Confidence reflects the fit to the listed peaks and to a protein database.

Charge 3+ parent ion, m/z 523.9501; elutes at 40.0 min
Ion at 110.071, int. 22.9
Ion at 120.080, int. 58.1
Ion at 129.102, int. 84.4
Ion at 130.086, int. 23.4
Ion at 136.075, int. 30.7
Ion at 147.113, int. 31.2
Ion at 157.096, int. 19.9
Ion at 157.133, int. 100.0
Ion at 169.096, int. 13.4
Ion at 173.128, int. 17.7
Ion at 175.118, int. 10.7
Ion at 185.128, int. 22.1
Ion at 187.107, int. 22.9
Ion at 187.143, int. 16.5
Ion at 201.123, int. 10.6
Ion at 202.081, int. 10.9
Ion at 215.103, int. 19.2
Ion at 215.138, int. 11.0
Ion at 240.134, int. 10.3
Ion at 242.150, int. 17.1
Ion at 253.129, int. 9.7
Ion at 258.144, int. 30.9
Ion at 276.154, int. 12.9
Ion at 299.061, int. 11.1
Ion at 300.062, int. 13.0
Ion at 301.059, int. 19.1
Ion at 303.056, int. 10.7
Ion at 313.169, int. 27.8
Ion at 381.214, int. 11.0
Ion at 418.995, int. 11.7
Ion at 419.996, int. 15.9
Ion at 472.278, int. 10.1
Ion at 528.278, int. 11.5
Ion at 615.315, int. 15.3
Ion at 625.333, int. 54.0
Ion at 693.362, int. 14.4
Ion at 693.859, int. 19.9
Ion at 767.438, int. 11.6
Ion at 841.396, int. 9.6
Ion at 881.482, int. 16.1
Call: AIGVSNFNHLQIEK [0.99]
Calculated mass: 1568.8311 Da
Error: -1.7 ppm
Intensity explained: 62%
Backbone bonds with an ion: 7 of 13
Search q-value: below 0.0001
Observed mass: 1568.828 Da
Assigned peaks: a2 at 157.13; y1-H2O at 129.10; imm(F) at 120.08; y1 at 147.11; y2-H2O at 258.14; y1-NH3 at 130.09; imm(H) at 110.07; internal VS at 187.11; b2 at 185.13; y12++ 13C at 693.86; internal GV at 157.10; b3 at 242.15; y7 at 881.48; y10++ at 615.32; y12++ at 693.36; internal VS-H2O at 169.10; y2 at 276.15; y6 at 767.44; internal SN at 202.08

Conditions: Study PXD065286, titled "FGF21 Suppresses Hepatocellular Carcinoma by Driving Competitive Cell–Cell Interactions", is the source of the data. organism=Canis lupus familiaris. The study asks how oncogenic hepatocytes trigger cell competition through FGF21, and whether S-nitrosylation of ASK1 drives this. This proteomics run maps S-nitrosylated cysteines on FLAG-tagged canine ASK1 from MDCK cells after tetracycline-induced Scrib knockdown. MDCK cells with Tet-induced Scrib shRNA, biotin-switch assay, S-nitrosylated cysteines labelled with iodoTMT, anti-FLAG immunoprecipitation of ASK1, tryptic digestion, LC-MS/MS on Q Exactive. Experimental condition: strain: MDCK; material: cells; genotype: FLAG-tagged ASK1 stable expression with tetracycline-inducible Scrib shRNA; extract: biotin switch, anti-FLAG immunoprecipitation of ASK1, trypsin digest. The digest was prepared with trypsin. Instrument of acquisition: Q Exactive.